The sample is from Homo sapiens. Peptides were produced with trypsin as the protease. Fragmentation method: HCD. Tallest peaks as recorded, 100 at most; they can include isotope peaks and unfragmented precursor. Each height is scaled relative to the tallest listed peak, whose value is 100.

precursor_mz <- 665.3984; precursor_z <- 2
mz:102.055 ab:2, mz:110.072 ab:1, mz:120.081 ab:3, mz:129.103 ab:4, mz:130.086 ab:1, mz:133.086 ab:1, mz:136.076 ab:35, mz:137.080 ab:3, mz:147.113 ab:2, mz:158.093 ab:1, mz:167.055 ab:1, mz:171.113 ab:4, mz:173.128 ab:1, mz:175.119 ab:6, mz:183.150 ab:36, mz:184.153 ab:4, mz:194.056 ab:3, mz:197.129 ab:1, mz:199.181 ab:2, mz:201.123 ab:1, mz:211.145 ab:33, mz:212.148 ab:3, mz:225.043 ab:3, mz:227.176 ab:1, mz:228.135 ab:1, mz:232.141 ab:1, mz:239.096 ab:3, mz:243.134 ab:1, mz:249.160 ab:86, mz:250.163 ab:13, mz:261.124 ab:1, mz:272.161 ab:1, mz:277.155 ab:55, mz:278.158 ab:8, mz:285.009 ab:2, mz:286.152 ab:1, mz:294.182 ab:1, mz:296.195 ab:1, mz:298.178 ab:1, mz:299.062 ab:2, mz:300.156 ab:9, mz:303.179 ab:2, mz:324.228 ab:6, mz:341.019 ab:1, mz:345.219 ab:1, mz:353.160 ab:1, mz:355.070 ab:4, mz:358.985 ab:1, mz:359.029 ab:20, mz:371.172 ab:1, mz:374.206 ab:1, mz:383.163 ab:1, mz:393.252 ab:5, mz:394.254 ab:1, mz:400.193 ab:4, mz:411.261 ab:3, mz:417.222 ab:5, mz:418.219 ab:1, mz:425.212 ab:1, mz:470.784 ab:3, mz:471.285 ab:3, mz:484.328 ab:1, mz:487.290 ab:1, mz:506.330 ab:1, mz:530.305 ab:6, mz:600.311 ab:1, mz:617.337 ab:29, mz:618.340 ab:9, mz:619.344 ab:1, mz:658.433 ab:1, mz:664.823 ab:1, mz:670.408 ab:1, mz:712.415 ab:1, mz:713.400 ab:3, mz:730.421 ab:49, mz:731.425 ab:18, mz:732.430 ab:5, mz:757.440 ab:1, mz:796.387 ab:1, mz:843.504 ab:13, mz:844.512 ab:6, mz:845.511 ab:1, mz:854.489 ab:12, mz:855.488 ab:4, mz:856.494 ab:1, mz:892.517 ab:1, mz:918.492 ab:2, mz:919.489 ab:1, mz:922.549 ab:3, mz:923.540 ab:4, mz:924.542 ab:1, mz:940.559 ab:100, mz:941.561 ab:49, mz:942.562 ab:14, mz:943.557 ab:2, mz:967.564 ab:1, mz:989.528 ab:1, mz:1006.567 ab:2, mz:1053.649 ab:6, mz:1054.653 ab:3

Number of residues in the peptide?
12 residues.

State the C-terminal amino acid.
Arginine, symbol R.

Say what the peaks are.
175.119	y(1) +R
303.179	y(3) +GA
417.222	y(4) +N
530.305	y(5) +I
617.337	y(6) +S
730.421	y(7) +I
843.504	y(8) +I
940.559	y(9) +P
470.784	y(9)²⁺
1053.649	y(10) +I
277.155	b(2) +YL
487.290	b(4) +IP
158.093	y(1)-NH3
286.152	y(3)-NH3
400.193	y(4)-NH3
600.311	y(6)-NH3
712.415	y(7)-H2O
713.400	y(7)-NH3
922.549	y(9)-H2O
923.540	y(9)-NH3
249.160	a(2)
173.128	internal IS-CO
183.150	internal IP-CO
199.181	internal LI-CO
201.123	internal IS
211.145	internal IP
227.176	internal LI
228.135	internal IN
324.228	internal LIP
411.261	internal PIIS
136.076	imm(Y)
137.080	imm(Y) 13C
184.153	internal IP-CO 13C
212.148	internal IP 13C
250.163	a(2) 13C
278.158	b(2) 13C
471.285	y(9)²⁺ 13C
618.340	y(6) 13C
619.344	y(6) 13C2
731.425	y(7) 13C
732.430	y(7) 13C2
844.512	y(8) 13C
845.511	y(8) 13C2
924.542	y(9)-NH3 13C
941.561	y(9) 13C
942.562	y(9) 13C2
943.557	y(9) 13C3
1054.653	y(10) 13C

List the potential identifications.
YLIPIISINGAR
Certainty: firm

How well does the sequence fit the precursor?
+0.5 ppm, based on a calculated m/z of 665.3981.